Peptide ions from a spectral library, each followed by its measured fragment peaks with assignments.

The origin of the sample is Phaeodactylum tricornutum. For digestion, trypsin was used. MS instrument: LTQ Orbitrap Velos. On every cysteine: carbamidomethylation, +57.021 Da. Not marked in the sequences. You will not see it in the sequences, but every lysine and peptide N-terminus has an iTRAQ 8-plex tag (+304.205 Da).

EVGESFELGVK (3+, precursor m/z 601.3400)
102.055 = 0.12 immonium E
129.102 = 0.03 internal-VG-CO
157.097 = 0.04 internal-VG
161.110 = 0.02
171.113 = 0.03 internal-LG
219.194 = 0.07
221.195 = 0.02
223.200 = 0.02
235.108 = 0.02 internal-SF
242.150 = 0.04
275.696 = 0.07 y2(2+)
277.118 = 0.09 internal-FE
304.206 = 0.04 y3(2+)
305.210 = 0.06 tag ion
335.183 = 0.04
360.748 = 0.12 y4(2+)
364.151 = 0.08 internal-ESF
394.705 = 0.07
403.712 = 0.06
425.268 = 0.02 y5(2+)
431.785 = 0.02
434.251 = 0.12 b1
450.314 = 0.06
451.315 = 0.94 y1
463.249 = 0.03
468.240 = 0.17
470.226 = 0.02
477.247 = 0.07
508.341 = 0.03
526.763 = 0.03
532.763 = 0.07
533.319 = 0.12 b2
541.767 = 0.25
549.372 = 0.03
550.383 = 0.37 y2
564.402 = 0.03
590.339 = 0.03 b3
595.342 = 0.04 precursor-H2O(3+)
598.311 = 0.09
606.404 = 0.07
607.404 = 1.00 y3
621.422 = 0.08
626.819 = 0.12
634.371 = 0.03
649.281 = 0.03
719.383 = 0.19 b4
720.486 = 0.27 y4
721.505 = 0.03
749.395 = 0.03
749.491 = 0.03
788.406 = 0.16 b5-H2O
806.415 = 0.24 b5
826.348 = 0.05
849.529 = 0.10 y5
925.452 = 0.03
935.482 = 0.03 b6-H2O
939.434 = 0.09
953.484 = 0.23 b6
954.474 = 0.04
1052.526 = 0.02
1081.528 = 0.05
1082.527 = 0.77 b7
1195.613 = 0.04 b8
1252.630 = 0.19 b9
Estimated probability: 99%

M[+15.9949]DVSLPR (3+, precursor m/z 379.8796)
110.071 = 1.00
136.076 = 0.09
139.087 = 0.09
141.094 = 0.17
143.101 = 0.13
145.109 = 0.10
147.109 = 0.15
152.608 = 0.07
153.109 = 0.96
157.097 = 0.76
158.081 = 0.48
159.104 = 0.55
160.088 = 0.42
161.111 = 0.56
162.095 = 0.57
170.100 = 0.10
170.118 = 0.08
175.119 = 0.82 y1
187.107 = 0.11
201.184 = 0.26
202.146 = 0.09
203.184 = 0.15
204.139 = 0.21
205.190 = 0.10
207.641 = 0.07
219.194 = 0.46
221.194 = 0.24
221.638 = 0.21
222.149 = 0.21
223.201 = 0.12
226.625 = 0.12
252.140 = 0.08
255.146 = 0.17 y2-NH3
271.178 = 0.08
272.124 = 0.07
272.171 = 0.16 y2
282.164 = 0.14
288.203 = 0.31
305.209 = 0.25
322.239 = 0.07
323.223 = 0.70
361.282 = 0.16
362.198 = 0.27
385.257 = 0.09 y3
395.720 = 0.10
399.235 = 0.07
416.262 = 0.20
417.243 = 0.08
434.253 = 0.27
442.269 = 0.15
451.316 = 0.22
452.242 = 0.10 b1
472.288 = 1.00 y4
486.231 = 0.07
503.273 = 0.15 b2-CH4SO
529.346 = 0.12
547.300 = 0.24
564.313 = 0.25
567.274 = 0.21 b2
571.366 = 0.07 y5
626.357 = 0.09
643.390 = 0.17
686.386 = 0.18 y6
694.369 = 0.21
Estimated probability: 99%

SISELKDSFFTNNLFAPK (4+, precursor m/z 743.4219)
145.109 = 0.03
191.117 = 0.03
201.183 = 0.02
203.183 = 0.02
219.194 = 0.08
221.194 = 0.07
223.200 = 0.04
274.187 = 0.02
274.687 = 0.50 y2(2+)
305.209 = 0.05 tag ion
310.206 = 0.07 y3(2+)
330.141 = 0.03 internal-TNN
451.314 = 0.18 y1
490.282 = 0.02
533.307 = 0.03
547.370 = 0.06
548.367 = 1.00 y2
588.323 = 0.02
619.404 = 0.30 y3
622.009 = 0.03
633.894 = 0.11 b6(2+)
654.027 = 0.02
659.699 = 0.03
683.034 = 0.03
691.410 = 0.08 b7(2+)
692.039 = 0.04
692.365 = 0.07
697.714 = 0.03
698.042 = 0.30
701.420 = 0.02
715.387 = 0.02
721.396 = 0.04 b4
725.927 = 0.03
730.061 = 0.05
734.924 = 0.09 b8(2+)
735.736 = 0.38
739.168 = 0.02 precursor-NH3(4+)
739.413 = 0.02 precursor-NH3(4+) iso1
739.668 = 0.03 precursor-NH3(4+) iso2
765.486 = 0.03
766.473 = 0.40 y4
769.753 = 0.02
799.954 = 0.03
808.457 = 0.29 b9(2+)
881.499 = 0.02
881.992 = 0.18 b10(2+)
923.506 = 0.04 b11-H2O(2+)
932.517 = 0.09 b11(2+)
950.997 = 0.03
980.528 = 0.03 b12-H2O(2+)
989.536 = 0.13 b12(2+)
1032.567 = 0.03
1037.552 = 0.03 b13-H2O(2+)
1038.050 = 0.05 b13-NH3(2+)
1046.068 = 0.04
1046.559 = 0.56 b13(2+)
1089.090 = 0.03
1089.608 = 0.02
1094.597 = 0.05
1102.619 = 0.03
1103.099 = 0.22 b14(2+)
1176.635 = 0.06 b15(2+)
1212.151 = 0.05 b16(2+)
1212.671 = 0.03
Estimated probability: 99%

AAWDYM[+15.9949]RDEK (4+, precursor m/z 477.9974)
110.071 = 0.07
127.087 = 0.09
129.102 = 0.07
130.065 = 0.11
132.081 = 0.03
136.076 = 0.07 immonium Y
145.109 = 0.03
153.109 = 0.26
157.097 = 0.04
158.081 = 0.05
159.092 = 0.59 immonium W
160.087 = 0.03
161.111 = 0.06
162.094 = 0.04
163.098 = 0.05
170.060 = 0.06
187.087 = 0.10
201.183 = 0.06
219.194 = 0.09
221.194 = 0.03
230.130 = 0.04 internal-AW-CO
258.124 = 0.07 internal-AW
285.087 = 0.05
302.114 = 0.03 internal-WD
305.209 = 0.09
374.102 = 0.08
376.247 = 0.62 b1
378.224 = 0.05
379.208 = 0.04
387.867 = 0.04 y6(3+)
419.289 = 0.08 a2
426.245 = 0.04 y4(2+)
437.255 = 0.04
446.284 = 0.03
447.285 = 0.62 b2
451.315 = 0.27 y1
467.766 = 0.04 y5-CH4SO(2+)
468.757 = 0.18
482.560 = 0.16
499.766 = 0.21 y5(2+)
541.312 = 0.07
541.563 = 0.09
549.297 = 0.25 y6-CH4SO(2+)
557.313 = 0.25
557.563 = 0.33
564.401 = 0.06
581.297 = 0.42 y6(2+)
587.973 = 0.03
606.811 = 0.46 y7-CH4SO(2+)
619.336 = 0.04
629.804 = 0.06 y7-H2O(2+)
638.810 = 1.00 y7(2+)
664.875 = 0.25
671.893 = 0.04
672.382 = 0.03
699.852 = 0.12 y8-CH4SO(2+)
731.850 = 0.27 y8(2+)
735.376 = 0.04
748.396 = 0.05 b4
767.365 = 0.08 y9(2+)
771.392 = 0.04
790.385 = 0.04
802.886 = 0.04
972.407 = 0.03
Estimated probability: 99%

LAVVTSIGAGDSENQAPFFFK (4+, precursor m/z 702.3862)
101.071 = 0.04 immonium Q
136.075 = 0.04
143.101 = 0.03
145.107 = 0.04
173.130 = 0.03
201.123 = 0.04 internal-VT
217.134 = 0.09 internal-PF-CO
219.194 = 0.08
221.194 = 0.03
223.201 = 0.03
243.109 = 0.04 internal-NQ
244.094 = 0.03 internal-EN
245.129 = 0.08 internal-PF
259.094 = 0.04
294.704 = 0.05
305.208 = 0.06
344.237 = 0.20
385.755 = 0.15
392.197 = 0.05 internal-PFF
394.761 = 0.10
418.292 = 0.10 b1
420.266 = 0.31
429.272 = 0.32
438.277 = 0.03
451.315 = 0.37 y1
485.816 = 0.12
489.332 = 0.17 b2
495.290 = 0.31 y5(2+)
523.328 = 0.12
530.809 = 0.05 y6(2+)
564.396 = 0.03
588.400 = 0.44 b3
597.392 = 0.05
598.384 = 0.36 y2
631.234 = 0.07
652.975 = 0.03
660.655 = 0.03
667.662 = 0.05
669.417 = 0.04
685.240 = 0.07
687.467 = 0.30 b4
742.266 = 0.04
745.454 = 0.26 y3
759.293 = 0.05
770.508 = 0.05 b5-H2O
773.310 = 0.03
788.515 = 0.11 b5
812.325 = 0.03
813.297 = 0.06
830.327 = 0.07
857.539 = 0.31 b6-H2O
865.451 = 0.04
873.961 = 0.07
874.444 = 0.04
875.550 = 0.22 b6
892.521 = 0.09 y4
901.434 = 0.03 y14-NH3(2+)
909.488 = 0.06
909.980 = 0.08
970.622 = 0.07 b7-H2O
989.573 = 1.00 y5
1045.657 = 0.04 b8
1060.605 = 0.21 y6
1188.656 = 0.04 y7
Estimated probability: 99%